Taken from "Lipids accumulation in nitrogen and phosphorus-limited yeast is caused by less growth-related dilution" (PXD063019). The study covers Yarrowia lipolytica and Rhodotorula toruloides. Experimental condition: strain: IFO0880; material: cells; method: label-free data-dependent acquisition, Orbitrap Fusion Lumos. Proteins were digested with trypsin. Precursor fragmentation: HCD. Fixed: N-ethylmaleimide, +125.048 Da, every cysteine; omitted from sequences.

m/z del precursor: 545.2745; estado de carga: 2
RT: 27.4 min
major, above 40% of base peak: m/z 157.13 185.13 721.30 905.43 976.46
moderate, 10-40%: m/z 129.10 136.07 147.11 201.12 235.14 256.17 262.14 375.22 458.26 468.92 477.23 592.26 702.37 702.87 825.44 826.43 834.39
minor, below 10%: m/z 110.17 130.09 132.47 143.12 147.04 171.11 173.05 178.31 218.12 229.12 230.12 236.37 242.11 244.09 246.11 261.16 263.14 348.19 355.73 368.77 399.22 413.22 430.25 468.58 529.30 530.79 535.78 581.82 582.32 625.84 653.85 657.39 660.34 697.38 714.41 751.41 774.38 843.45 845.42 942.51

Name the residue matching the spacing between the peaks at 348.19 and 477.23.
A residue mass of 129.04, that of glutamate (E), matches the observed gap of 129.04.

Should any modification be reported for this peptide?
The answer is no.

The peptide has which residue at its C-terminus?
K, lysine.

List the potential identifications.
IAALEDESNK
Assignment confidence: 0.99
Not ruled out: -

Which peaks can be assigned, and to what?
905.43 [y_8]; 976.46 [y_9]; 185.13 [b_2]; 157.13 [a_2]; 721.30 [y_6]; 834.39 [y_7]; 256.17 [b_3]; 129.10 [y_1-H2O]; 592.26 [y_5]; 147.11 [y_1]; 477.23 [y_4]; 348.19 [y_3]; 130.09 [y_1-NH3]; 261.16 [y_2]

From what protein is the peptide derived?
RHTO0S21e00342g1_1 (RHTO0S_21e00342g, A0A061BHK5, Rhodotorula toruloides), residues 158 to 167 (not unique: other genes encoding it, 2).